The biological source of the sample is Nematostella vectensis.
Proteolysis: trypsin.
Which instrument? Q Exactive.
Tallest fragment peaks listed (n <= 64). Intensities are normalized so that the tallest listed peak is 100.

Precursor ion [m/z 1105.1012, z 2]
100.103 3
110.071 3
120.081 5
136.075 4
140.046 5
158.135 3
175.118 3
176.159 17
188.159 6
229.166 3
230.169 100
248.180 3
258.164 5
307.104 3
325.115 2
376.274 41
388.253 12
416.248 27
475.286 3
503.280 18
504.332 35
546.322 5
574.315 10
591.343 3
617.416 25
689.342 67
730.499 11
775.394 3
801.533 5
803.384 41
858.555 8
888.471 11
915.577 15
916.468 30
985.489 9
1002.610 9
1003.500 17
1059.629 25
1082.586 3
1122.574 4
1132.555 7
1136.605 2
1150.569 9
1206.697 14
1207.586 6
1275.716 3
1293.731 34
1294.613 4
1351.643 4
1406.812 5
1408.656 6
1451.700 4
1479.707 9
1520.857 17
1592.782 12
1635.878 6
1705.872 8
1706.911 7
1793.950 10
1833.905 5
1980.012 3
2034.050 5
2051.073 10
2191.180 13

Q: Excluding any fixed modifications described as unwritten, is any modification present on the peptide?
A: Yes - a TMT 6/10/11-plex tag on the N-terminus and a TMT 6/10/11-plex tag on K17.

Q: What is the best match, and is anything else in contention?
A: [TMT6plex]-WSADNISFGSGGALLQK[TMT6plex]
Est. probability: 0.99
Other possibilities: n/a

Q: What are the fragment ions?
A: [(376.274, "y1"), (504.332, "y2"), (617.416, "y3"), (730.499, "y4"), (801.533, "y5"), (858.555, "y6"), (915.577, "y7"), (1002.610, "y8"), (1059.629, "y9"), (1206.697, "y10"), (1293.731, "y11"), (1406.812, "y12"), (1520.857, "y13"), (1635.878, "y14"), (1706.911, "y15"), (1793.950, "y16"), (416.248, "b1"), (503.280, "b2"), (574.315, "b3"), (689.342, "b4"), (803.384, "b5"), (916.468, "b6"), (1003.500, "b7"), (1150.569, "b8"), (1207.586, "b9"), (1294.613, "b10"), (1351.643, "b11"), (1408.656, "b12"), (1479.707, "b13"), (1592.782, "b14"), (1705.872, "b15"), (1275.716, "y11-H2O"), (888.471, "y16-H2O²⁺"), (985.489, "b7-H2O"), (1132.555, "b8-H2O"), (388.253, "a1"), (475.286, "a2"), (546.322, "a3"), (775.394, "a5"), (1122.574, "a8"), (1451.700, "a13"), (120.081, "imm F"), (230.169, "cleaved tag")]

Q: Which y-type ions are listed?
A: y1, y2, y3, y4, y5, y6, y7, y8, y9, y10, y11, y12, y13, y14, y15 and y16.

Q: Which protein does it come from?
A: Nicotinamide phosphoribosyltransferase (NEMVEDRAFT_v1g151411, A7T9J3), residues 246 to 262.